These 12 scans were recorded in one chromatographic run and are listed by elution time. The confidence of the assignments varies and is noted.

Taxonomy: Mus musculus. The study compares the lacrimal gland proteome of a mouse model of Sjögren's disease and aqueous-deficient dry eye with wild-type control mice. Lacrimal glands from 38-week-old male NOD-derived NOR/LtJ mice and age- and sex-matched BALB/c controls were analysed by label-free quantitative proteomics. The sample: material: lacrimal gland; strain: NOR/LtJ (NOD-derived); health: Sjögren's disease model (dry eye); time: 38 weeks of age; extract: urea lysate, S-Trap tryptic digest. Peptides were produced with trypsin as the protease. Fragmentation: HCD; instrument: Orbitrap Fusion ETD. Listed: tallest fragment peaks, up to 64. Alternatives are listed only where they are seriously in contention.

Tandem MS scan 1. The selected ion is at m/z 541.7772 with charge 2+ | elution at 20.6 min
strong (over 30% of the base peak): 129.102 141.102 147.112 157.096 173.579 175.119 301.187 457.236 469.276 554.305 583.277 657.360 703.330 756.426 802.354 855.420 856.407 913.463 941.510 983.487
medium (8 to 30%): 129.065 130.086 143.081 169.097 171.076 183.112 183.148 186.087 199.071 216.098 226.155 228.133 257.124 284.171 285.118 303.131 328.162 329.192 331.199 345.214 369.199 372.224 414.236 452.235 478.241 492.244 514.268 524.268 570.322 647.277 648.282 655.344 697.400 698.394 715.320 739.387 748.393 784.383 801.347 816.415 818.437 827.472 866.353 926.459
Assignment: VGAAEEELHK, probability 99%
PTMs: none
Matched intensity: 22%
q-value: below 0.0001
Protein match: Ribosome-binding protein 1 (Rrbp1, Q99PL5)
Assignments:
mz,ion
129.102,a2
130.086,y1-NH3
147.112,y1
157.096,b2
228.133,b3
284.171,y2
492.244,y9++
655.344,y5
784.383,y6
855.420,y7
926.459,y8
983.487,y9

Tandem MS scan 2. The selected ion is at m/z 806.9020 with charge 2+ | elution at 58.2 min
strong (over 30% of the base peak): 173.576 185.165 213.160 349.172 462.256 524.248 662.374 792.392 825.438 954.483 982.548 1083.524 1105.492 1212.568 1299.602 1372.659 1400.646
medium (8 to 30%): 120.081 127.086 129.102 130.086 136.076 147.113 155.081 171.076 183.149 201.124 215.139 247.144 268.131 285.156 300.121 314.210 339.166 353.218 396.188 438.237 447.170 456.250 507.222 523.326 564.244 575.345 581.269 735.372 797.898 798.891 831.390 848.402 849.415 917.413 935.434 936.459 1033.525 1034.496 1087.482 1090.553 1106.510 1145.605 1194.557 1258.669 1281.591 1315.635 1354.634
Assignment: VLTSEEEYSLLSDK, probability 99%
PTMs: none
Matched intensity: 50%
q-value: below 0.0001
Protein match: Protein Niban 1 (Niban1, Q3UW53)
Assignments:
mz,ion
129.102,y1-H2O
130.086,y1-NH3
136.076,imm(Y)
147.113,y1
185.165,a2
201.124,internal-SL
213.160,b2
215.139,internal-LT
314.210,b3
349.172,y3
462.256,y4
575.345,y5
662.374,y6
797.898,parent-H2O++
825.438,y7
936.459,y8-H2O
954.483,y8
1083.524,y9
1194.557,y10-H2O
1212.568,y10
1281.591,y11-H2O
1299.602,y11
1400.646,y12

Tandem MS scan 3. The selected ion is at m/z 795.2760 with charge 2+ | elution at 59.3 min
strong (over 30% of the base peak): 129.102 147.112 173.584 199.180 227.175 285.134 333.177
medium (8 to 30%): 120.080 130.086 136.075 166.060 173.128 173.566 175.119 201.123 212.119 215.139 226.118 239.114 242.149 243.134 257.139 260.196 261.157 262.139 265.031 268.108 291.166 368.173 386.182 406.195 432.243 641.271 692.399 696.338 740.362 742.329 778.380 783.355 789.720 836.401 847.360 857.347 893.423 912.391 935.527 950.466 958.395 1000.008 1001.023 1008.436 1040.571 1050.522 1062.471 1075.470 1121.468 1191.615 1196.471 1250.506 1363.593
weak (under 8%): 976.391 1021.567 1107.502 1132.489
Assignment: C(mmts)DEGYESGFM(ox)MMK, probability 45%; or C(mmts)DEGYESGFMM(ox)MK, probability 25%; or C(mmts)DEGYESGFMMM(ox)K, probability 20%
Protein match: Fibrillin-1 (Fbn1, Q61554)
Assignments (top candidate):
mz,ion
120.080,imm(F)
129.102,y1-H2O
130.086,y1-NH3
136.075,imm(Y)
147.112,y1
265.031,b2
783.355,y7-CH4SO
847.360,y7
912.391,y8-CH4SO
976.391,y8
1196.471,y10

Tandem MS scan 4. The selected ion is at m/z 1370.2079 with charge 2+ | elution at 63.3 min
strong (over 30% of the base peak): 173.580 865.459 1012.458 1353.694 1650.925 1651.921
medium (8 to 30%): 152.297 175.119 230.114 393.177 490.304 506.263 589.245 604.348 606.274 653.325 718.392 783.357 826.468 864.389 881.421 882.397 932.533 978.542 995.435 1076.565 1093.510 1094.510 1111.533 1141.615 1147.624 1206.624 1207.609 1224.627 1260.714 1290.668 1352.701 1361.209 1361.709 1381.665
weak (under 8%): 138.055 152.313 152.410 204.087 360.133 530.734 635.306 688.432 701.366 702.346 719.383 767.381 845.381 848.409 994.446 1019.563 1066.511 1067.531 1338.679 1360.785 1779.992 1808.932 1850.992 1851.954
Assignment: ISEISMEVAEPGHVLAGSPPAHLIER, probability 90%
PTMs: none
Matched intensity: 19%
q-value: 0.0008
Protein match: Laminin subunit alpha-2 (Lama2, Q60675)
Assignments:
mz,ion
175.119,y1
932.533,y8
1019.563,y9
1076.565,y10
1147.624,y11
1260.714,y12
1361.209,parent-H2O++
1361.709,parent-NH3++
1650.925,y16
1651.921,y16 iso1
1850.992,y18

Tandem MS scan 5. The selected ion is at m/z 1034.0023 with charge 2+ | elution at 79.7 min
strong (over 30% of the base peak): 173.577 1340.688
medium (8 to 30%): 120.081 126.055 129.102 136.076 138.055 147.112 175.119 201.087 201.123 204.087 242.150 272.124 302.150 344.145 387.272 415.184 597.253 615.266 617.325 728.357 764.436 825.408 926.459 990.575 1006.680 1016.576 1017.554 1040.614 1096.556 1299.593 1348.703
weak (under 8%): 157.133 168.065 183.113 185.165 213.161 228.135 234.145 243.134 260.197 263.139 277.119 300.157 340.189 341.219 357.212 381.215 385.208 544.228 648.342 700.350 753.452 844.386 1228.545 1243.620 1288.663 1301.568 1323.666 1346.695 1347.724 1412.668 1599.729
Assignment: VLQQGEIADC(mmts)AEPYMIIK, probability 90%
PTMs: methylthio (MMTS) blocking on C10
Matched intensity: 13%
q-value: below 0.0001
Assignments:
mz,ion
129.102,y1-H2O
136.076,imm(Y)
147.112,y1
185.165,a2
213.161,b2
260.197,y2
341.219,b3
764.436,y6
1228.545,y10
1299.593,y11
1412.668,y12

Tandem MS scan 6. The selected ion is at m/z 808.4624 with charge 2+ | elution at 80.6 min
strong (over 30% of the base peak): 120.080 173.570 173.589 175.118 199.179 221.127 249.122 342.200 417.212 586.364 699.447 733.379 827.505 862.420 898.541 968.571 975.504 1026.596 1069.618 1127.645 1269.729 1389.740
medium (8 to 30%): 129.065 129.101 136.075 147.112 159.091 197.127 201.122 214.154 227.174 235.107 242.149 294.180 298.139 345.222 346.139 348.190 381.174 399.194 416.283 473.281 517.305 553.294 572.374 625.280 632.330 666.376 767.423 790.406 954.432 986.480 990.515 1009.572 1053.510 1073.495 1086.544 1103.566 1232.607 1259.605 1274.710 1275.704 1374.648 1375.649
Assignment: LLDFTQAQLLQGLR, probability 99%
PTMs: none
Matched intensity: 39%
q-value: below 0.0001
Protein match: Neuroblastoma amplified sequence (Nbas, E9Q411)
Assignments:
mz,ion
120.080,imm(F)
175.118,y1
199.179,a2
227.174,b2
342.200,b3
345.222,y3
473.281,y4
586.364,y5
699.447,y6
827.505,y7
898.541,y8
1009.572,y9-NH3
1026.596,y9
1127.645,y10
1274.710,y11
1275.704,y11 iso1
1389.740,y12

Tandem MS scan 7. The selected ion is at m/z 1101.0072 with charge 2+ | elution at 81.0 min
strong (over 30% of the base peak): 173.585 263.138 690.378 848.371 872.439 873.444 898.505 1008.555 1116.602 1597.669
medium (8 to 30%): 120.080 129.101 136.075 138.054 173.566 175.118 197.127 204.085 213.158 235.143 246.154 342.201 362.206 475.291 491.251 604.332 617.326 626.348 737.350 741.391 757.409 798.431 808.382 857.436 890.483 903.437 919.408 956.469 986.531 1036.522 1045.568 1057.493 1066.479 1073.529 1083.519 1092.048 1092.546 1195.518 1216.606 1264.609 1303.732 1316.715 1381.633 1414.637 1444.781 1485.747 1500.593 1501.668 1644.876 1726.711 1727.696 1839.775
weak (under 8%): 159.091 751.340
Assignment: VYVIEPSSMEFAPC(mmts)QVEAR, probability 99%
PTMs: methylthio (MMTS) blocking on C14
Matched intensity: 31%
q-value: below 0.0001
Protein match: Nuclear pore membrane glycoprotein 210 (Nup210, Q9QY81)
Assignments:
mz,ion
120.080,imm(F)
136.075,imm(Y)
175.118,y1
235.143,a2
246.154,y2
263.138,b2
342.201,internal-VIE
362.206,b3
475.291,b4
604.332,b5
848.371,y7
857.436,b8-H2O
919.408,y8
1066.479,y9
1195.518,y10
1597.669,y14
1726.711,y15
1839.775,y16

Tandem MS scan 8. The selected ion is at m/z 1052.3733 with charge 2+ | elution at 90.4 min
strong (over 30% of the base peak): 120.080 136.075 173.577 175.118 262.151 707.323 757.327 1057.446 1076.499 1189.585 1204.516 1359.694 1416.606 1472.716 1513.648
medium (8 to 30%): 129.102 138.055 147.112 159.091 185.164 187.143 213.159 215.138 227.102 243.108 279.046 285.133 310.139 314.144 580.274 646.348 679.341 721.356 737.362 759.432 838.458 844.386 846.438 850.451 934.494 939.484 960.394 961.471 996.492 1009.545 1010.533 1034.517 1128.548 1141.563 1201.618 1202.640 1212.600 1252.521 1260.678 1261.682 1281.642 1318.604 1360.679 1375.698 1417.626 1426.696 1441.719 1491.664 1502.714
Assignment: EC(mmts)YC(mmts)PPDFPSALYC(mmts)DSR, probability 99%
PTMs: methylthio (MMTS) blocking on C2, methylthio (MMTS) blocking on C4 and methylthio (MMTS) blocking on C14
Matched intensity: 30%
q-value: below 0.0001
Protein match: Prolargin (Prelp, Q9JK53)
Assignments:
mz,ion
120.080,imm(F)
136.075,imm(Y)
175.118,y1
262.151,y2
279.046,b2
310.139,internal-PPD
757.327,y13++
960.394,y8
1057.446,y9
1204.516,y10
1416.606,y12
1513.648,y13

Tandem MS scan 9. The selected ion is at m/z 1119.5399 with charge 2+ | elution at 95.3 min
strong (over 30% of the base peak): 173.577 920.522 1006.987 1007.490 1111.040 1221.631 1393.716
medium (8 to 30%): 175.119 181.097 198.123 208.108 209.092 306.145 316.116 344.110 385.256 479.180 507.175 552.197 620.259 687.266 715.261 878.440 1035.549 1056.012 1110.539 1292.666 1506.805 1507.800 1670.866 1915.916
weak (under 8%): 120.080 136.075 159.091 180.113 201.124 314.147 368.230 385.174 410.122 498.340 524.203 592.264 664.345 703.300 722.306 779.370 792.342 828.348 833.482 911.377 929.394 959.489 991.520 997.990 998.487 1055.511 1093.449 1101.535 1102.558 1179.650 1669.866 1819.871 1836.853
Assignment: QPPPC(mmts)YLTAWDSSTFLPLR, probability 99%
PTMs: methylthio (MMTS) blocking on C5
Matched intensity: 77%
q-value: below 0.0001
Protein match: Guanine nucleotide-exchange factor SEC12 (Preb, Q9WUQ2)
Assignments:
mz,ion
120.080,imm(F)
136.075,imm(Y)
159.091,imm(W)
175.119,y1
198.123,a2
208.108,b2-H2O
209.092,b2-NH3
306.145,b3-NH3
344.110,internal-PPC(mmts)
368.230,y3-NH3
385.256,y3
410.122,internal-PC(mmts)Y
498.340,y4
507.175,internal-PPC(mmts)Y
552.197,b5-NH3
620.259,internal-PPC(mmts)YL
715.261,b6-NH3
828.348,b7-NH3
833.482,y7
920.522,y8
929.394,b8-NH3
997.990,y17-H2O++
998.487,y17-H2O++ iso1
1006.987,y17++
1007.490,y17++ iso1
1035.549,y9
1055.511,y18++
1056.012,y18++ iso1
1110.539,parent-H2O++
1111.040,parent-NH3++
1221.631,y10
1292.666,y11
1393.716,y12
1506.805,y13
1507.800,y13 iso1
1669.866,y14
1670.866,y14 iso1
1915.916,y16

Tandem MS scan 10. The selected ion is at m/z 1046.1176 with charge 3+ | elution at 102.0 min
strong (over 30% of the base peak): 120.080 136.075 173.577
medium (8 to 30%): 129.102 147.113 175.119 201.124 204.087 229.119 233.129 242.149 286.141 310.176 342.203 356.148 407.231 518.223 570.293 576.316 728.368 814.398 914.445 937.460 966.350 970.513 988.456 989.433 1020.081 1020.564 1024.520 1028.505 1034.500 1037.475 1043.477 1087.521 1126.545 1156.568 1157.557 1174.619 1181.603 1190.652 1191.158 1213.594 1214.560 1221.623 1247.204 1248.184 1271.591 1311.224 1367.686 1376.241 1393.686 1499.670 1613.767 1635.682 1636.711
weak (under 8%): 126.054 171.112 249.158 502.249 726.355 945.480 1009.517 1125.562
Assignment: GC(mmts)GGGYMTEAFQYIIDNGGIEADASYPYK, probability 90%
PTMs: methylthio (MMTS) blocking on C2
Matched intensity: 27%
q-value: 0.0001
Protein match: Cathepsin S (Ctss, O70370)
Assignments:
mz,ion
120.080,imm(F)
129.102,y1-H2O
136.075,imm(Y)
147.113,y1
310.176,y2
342.203,internal-IID
407.231,y3
570.293,y4
728.368,y6
914.445,y8
1043.477,y9
1156.568,y10
1213.594,y11
1499.670,y14

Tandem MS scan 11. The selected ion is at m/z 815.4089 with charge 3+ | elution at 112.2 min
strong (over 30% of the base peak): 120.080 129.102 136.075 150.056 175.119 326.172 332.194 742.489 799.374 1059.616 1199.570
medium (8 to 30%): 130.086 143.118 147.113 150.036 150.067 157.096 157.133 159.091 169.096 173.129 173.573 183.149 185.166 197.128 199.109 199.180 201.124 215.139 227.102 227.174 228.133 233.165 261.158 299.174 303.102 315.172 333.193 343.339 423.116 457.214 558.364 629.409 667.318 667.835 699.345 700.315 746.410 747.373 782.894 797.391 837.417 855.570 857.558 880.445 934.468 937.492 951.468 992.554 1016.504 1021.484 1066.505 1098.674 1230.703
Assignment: AEHSFAGVPC(mmts)GIMDQLIALLGQK, probability 90%
PTMs: methylthio (MMTS) blocking on C10
Matched intensity: 27%
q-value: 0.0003
Protein match: Galactokinase (Galk1, Q9R0N0)
Assignments:
mz,ion
120.080,imm(F)
129.102,y1-H2O
130.086,y1-NH3
147.113,y1
299.174,internal-LGQ
315.172,y3-NH3
332.194,y3
558.364,y5
629.409,y6
700.315,b7
742.489,y7
799.374,b8
855.570,y8
1098.674,y10

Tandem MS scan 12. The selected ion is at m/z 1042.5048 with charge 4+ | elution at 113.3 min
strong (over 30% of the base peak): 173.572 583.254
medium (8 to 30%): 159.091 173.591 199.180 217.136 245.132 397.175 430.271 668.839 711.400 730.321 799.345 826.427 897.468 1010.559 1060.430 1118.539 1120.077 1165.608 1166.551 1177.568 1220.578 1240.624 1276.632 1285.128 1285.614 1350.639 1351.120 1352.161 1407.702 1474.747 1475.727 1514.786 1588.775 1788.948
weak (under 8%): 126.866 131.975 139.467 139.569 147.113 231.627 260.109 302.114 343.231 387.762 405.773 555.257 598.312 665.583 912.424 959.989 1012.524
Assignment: LIQQDIDALNTELMESSMTDMSILSFFEHFHISPVK, probability 90%
PTMs: none
Matched intensity: 24%
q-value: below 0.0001
Protein match: Intermembrane lipid transfer protein VPS13C (Vps13c, Q8BX70)
Assignments:
mz,ion
147.113,y1
199.180,a2
343.231,y3
430.271,y4
598.312,b5
711.400,b6
826.427,b7
897.468,b8
959.989,y16++
1010.559,b9
1220.578,y21++
1240.624,y10
1285.128,y22++
1350.639,y23++
1474.747,y12